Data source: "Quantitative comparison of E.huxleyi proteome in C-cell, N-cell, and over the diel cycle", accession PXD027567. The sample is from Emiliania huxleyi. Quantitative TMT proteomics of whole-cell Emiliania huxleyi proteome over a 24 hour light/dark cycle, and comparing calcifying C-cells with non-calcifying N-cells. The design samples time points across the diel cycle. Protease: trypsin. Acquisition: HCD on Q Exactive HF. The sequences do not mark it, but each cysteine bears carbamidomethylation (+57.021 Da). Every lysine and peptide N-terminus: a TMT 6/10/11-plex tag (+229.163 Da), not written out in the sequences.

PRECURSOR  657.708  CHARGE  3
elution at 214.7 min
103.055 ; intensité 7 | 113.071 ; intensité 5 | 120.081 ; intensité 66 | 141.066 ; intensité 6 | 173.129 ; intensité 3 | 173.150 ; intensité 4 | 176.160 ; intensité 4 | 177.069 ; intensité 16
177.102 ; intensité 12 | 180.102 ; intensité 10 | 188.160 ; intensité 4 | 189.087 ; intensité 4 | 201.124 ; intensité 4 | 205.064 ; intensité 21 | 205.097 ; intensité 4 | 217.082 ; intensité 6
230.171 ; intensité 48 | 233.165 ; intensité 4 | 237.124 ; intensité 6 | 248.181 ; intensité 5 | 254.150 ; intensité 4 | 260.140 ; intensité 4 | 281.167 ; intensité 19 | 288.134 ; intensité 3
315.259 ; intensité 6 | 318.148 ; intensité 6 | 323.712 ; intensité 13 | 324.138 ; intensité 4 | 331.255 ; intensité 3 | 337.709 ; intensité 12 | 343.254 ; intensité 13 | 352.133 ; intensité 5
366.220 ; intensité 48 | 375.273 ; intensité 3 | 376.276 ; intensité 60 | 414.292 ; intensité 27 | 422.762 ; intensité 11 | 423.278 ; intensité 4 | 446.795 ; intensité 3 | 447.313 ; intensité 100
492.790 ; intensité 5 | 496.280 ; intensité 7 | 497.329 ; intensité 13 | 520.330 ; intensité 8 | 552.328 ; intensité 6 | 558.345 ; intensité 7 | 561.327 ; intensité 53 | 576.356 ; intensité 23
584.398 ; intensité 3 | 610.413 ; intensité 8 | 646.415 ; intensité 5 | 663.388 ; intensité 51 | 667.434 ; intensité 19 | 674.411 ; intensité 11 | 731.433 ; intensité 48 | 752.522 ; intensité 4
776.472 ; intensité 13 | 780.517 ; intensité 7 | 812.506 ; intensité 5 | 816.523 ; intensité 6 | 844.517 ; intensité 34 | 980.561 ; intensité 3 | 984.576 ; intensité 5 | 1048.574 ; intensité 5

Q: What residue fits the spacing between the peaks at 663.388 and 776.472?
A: gap=113.084; residue=leucine or isoleucine (L/I); residue mass=113.084

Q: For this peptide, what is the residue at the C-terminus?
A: K, lysine.

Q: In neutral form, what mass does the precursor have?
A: A neutral mass of 1970.102 Da follows from (m/z − 1.00728) × 3.

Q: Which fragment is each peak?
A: 376.276 -> y(1); 447.313 -> y(2); 576.356 -> y(3); 663.388 -> y(4); 776.472 -> y(5); 980.561 -> y(7); 343.254 -> b(1); 414.292 -> b(2); 561.327 -> b(3); 674.411 -> b(4); 731.433 -> b(5); 844.517 -> b(6); 1048.574 -> b(8); 558.345 -> y(3)-18; 497.329 -> b(3)-64; 610.413 -> b(4)-64; 667.434 -> b(5)-64; 780.517 -> b(6)-64; 984.576 -> b(8)-64; 315.259 -> a(1); 646.415 -> a(4); 816.523 -> a(6); 173.129 -> LS-28 internal; 177.069 -> M(+15.99)G-28 internal; 177.102 -> GF-28 internal; 189.087 -> SE-28 internal; 201.124 -> LS internal; 205.064 -> M(+15.99)G internal; 205.097 -> GF internal; 217.082 -> SE internal; 318.148 -> M(+15.99)IG internal; 352.133 -> M(+15.99)GF internal; 120.081 -> immonium F; 230.171 -> tag ion

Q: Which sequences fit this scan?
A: LAM(+15.99)IGLM(+15.99)GFLSEAK
Conf.: 0.99

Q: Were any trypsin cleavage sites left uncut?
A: There are none.

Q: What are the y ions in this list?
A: y1, y2, y3, y4, y5 and y7.